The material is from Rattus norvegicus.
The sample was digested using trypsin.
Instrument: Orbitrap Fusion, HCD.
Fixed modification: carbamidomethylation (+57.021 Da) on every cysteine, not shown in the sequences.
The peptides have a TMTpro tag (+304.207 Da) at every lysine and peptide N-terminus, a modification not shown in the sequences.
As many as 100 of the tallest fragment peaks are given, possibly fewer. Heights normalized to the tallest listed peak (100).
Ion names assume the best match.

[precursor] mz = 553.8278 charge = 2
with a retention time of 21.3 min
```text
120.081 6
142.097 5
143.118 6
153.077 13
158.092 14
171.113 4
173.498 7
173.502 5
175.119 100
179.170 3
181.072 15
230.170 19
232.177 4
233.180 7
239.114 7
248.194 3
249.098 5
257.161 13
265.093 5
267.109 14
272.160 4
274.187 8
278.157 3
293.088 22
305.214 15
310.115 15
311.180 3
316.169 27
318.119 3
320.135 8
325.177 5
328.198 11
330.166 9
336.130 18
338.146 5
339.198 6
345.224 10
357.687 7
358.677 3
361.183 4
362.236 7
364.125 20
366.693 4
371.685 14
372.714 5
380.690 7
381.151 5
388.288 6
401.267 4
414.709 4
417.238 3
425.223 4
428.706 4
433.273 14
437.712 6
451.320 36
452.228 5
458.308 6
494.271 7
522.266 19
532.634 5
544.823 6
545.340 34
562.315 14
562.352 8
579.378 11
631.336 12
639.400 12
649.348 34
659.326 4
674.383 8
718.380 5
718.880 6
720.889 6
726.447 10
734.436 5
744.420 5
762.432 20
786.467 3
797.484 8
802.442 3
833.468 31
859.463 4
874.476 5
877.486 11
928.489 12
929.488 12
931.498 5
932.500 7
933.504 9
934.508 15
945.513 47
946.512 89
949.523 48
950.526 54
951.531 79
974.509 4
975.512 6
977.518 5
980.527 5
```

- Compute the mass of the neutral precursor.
  The m/z less the proton mass (1.00728), all multiplied by 2, is 1105.641 Da.

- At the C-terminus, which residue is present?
  Arginine, written R.

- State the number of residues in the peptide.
  Its length is 7 residues.

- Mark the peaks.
  * 175.119 = y(1)
* 274.187 = y(2)
* 345.224 = y(3)
* 458.308 = y(4)
* 545.340 = y(5)
* 674.383 = y(6)
* 433.273 = b(1)
* 562.315 = b(2)
* 649.348 = b(3)
* 762.432 = b(4)
* 833.468 = b(5)
* 158.092 = y(1)-NH3
* 257.161 = y(2)-NH3
* 328.198 = y(3)-NH3
* 631.336 = b(3)-H2O
* 744.420 = b(4)-H2O
* 734.436 = a(4)
* 544.823 = p-H2O++
* 272.160 = internal SIA
* 330.166 = internal ESI
* 305.214 = cleaved tag

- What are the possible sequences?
  QESIAVR, secure, 99%

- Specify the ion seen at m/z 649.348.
  m/z 649.348 = b(3); the first 3 residues (QES), charge 1+.